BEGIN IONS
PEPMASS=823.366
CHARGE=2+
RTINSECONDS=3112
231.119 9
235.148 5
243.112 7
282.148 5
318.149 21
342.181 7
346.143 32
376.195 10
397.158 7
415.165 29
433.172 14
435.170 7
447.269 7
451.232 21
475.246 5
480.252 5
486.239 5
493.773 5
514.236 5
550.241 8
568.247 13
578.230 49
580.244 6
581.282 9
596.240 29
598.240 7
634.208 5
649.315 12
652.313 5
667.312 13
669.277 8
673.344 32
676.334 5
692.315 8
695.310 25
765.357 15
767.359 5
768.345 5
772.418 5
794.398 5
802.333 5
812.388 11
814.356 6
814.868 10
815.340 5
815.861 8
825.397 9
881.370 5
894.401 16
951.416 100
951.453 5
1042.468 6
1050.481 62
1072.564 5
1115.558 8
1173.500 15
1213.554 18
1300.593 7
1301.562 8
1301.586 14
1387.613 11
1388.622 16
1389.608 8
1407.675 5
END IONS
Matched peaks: y3 = 451.232, y6 = 765.357, y7 = 894.401, y8 = 951.416, y9 = 1050.481, y10 = 1213.554, y11 = 1300.593, y12 = 1387.613, b3 = 346.143, b4 = 433.172, b5 = 596.240, b6 = 695.310, b8 = 881.370, b4-H2O = 415.165, b5-H2O = 578.230, a2 = 231.119, a3 = 318.149, a5 = 568.247, a6 = 667.312, precursor-H2O++ = 814.356, y12 M+1 = 1388.622
Candidate peptides: {"(+27.99)-MVSSYVGENAEFER": "good, 85%"}
Mods: formylation on the N-terminus
Theoretical neutral mass: 1644.7090 Da
Share of listed intensity explained: 61%
Cleavages seen: 8 of 13
Protein match: Succinyl-CoA:3-ketoacid coenzyme A transferase 1, mitochondrial (OXCT1, P55809)
Location: 111-124
Protein's organism: Homo sapiens
Observed mass: 1644.717 Da
Stretches of unproven order: M1-V2, N9-E11, F12-R14

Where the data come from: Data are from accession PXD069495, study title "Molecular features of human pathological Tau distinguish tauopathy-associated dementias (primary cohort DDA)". Organism(s): Homo sapiens. Experimental condition: material: cerebral cortex; clinical group: chronic traumatic encephalopathy; extract: sarkosyl-insoluble fraction. The digestion used trypsin. The instrument was timsTOF Pro.